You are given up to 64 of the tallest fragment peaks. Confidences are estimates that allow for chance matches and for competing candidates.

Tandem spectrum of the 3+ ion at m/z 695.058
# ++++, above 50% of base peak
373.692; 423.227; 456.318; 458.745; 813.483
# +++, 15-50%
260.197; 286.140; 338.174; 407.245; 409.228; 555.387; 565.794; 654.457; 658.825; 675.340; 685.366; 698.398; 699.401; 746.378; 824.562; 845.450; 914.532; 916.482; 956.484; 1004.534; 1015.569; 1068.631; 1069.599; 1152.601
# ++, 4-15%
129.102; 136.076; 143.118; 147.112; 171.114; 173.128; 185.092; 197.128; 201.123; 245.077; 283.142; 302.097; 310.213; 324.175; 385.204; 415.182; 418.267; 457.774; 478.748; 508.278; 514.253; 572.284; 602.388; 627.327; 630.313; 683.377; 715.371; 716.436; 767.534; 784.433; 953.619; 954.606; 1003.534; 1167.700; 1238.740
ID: HIHMGVAVAVDEGLVVPVLK [strong]
Modified residues: none
Theoretical neutral mass: 2082.1660 Da
Intensity explained: 59%
Bond coverage: 13 of 19
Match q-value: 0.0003
Source protein: Dihydrolipoamide acetyltransferase component of pyruvate dehydrogenase complex (Celly_2072, F0REB8)
Position in protein: 404-423
Neutral mass: 2082.152 Da
Stretches of unproven order: H1-V6, P17-V18
Annotation: 129.10 y1-H2O+, 143.12 int VA-CO, 147.11 y1+, 171.11 int VA, 197.13 int VP, 245.08 int DE, 260.20 y2+, 286.14 int AVD, 302.10 int DEG, 310.21 int PVL, 338.17 b6++, 373.69 b7++, 415.18 int AVDE, 423.23 b8++, 456.32 y4+, 458.75 b9++, 508.28 b10++, 555.39 y5+, 565.79 b11++, 630.31 b12++, 654.46 y6+, 658.83 b13++, 675.34 b6+, 715.37 b14++, 746.38 b7+, 767.53 y7+, 824.56 y8+, 845.45 b8+, 916.48 b9+, 1068.63 y10+, 1167.70 y11+, 1238.74 y12+

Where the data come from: Organisms in this study: Cellulophaga lytica and Pseudosulfitobacter pseudonitzschiae. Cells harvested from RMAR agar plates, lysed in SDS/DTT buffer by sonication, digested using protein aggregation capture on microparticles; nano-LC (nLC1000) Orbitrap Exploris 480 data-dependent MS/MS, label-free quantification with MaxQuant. The digest was prepared with trypsin. Fragmentation was carried out by HCD, with Orbitrap Exploris 480 as the instrument.